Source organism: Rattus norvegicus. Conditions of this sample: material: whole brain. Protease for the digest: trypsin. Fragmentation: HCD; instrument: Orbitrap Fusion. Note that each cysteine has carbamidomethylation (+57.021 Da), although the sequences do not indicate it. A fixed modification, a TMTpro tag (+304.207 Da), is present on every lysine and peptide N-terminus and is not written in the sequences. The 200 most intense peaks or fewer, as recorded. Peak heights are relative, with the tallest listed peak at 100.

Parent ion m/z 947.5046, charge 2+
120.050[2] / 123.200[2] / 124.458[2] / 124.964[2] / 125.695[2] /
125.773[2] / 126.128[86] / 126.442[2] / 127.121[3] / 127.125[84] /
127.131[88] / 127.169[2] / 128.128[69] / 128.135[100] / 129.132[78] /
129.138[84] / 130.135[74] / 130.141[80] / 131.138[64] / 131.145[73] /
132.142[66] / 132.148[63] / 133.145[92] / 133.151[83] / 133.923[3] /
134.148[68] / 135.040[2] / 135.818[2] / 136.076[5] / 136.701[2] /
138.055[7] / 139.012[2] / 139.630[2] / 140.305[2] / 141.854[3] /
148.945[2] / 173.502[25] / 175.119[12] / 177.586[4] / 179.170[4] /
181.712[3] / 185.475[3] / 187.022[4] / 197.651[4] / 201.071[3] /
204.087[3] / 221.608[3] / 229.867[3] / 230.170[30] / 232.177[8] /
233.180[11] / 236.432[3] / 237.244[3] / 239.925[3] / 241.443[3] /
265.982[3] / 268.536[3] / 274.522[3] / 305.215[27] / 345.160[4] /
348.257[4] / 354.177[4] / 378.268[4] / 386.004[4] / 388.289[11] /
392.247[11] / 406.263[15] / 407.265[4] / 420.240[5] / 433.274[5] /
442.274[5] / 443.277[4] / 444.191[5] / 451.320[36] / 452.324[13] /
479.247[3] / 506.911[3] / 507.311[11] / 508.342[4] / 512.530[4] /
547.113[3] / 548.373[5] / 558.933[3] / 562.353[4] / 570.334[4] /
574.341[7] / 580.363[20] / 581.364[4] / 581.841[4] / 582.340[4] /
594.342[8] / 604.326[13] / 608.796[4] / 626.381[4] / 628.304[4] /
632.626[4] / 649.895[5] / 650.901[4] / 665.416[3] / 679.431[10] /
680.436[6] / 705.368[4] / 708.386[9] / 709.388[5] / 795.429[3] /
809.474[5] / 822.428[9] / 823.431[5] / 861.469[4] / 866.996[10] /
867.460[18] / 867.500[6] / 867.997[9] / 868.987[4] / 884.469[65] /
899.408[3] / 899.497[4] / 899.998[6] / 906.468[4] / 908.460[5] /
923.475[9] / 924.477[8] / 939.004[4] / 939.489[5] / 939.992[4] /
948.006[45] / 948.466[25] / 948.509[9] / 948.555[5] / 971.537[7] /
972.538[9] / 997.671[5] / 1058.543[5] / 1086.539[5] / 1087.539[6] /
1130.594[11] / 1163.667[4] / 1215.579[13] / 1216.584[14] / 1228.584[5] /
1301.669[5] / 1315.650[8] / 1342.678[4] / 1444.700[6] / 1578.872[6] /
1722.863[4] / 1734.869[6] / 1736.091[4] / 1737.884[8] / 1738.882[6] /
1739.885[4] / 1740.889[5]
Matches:
* TTSNNTYEVEK - 99%
Mods: only the fixed ones | Elemental formula: C69[13C]14H134N16[15N]4O29 | Matched intensity: 69% | Backbone bonds with an ion: 10 of 10 | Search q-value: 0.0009 | Stretches of unproven order: none
Assignments:
126.128 → reporter ion
127.121 → reporter ion
127.125 → reporter ion
127.131 → reporter ion
128.128 → reporter ion
128.135 → reporter ion
129.132 → reporter ion
129.138 → reporter ion
130.135 → reporter ion
130.141 → reporter ion
131.138 → reporter ion
131.145 → reporter ion
132.142 → reporter ion
132.148 → reporter ion
133.145 → reporter ion
133.151 → reporter ion
134.148 → reporter ion
136.076 → Imm-Y
305.215 → intact tag
378.268 → a1
406.263 → b1
407.265 → b1 iso1
451.320 → y1
452.324 → y1 iso1
507.311 → b2
562.353 → y2-H2O
580.363 → y2
581.364 → y2 iso1
594.342 → b3
679.431 → y3
680.436 → y3 iso1
708.386 → b4
709.388 → b4 iso1
822.428 → b5
823.431 → b5 iso1
923.475 → b6
924.477 → b6 iso1
971.537 → y5
972.538 → y5 iso1
1058.543 → a7
1086.539 → b7
1087.539 → b7 iso1
1215.579 → b8
1216.584 → b8 iso1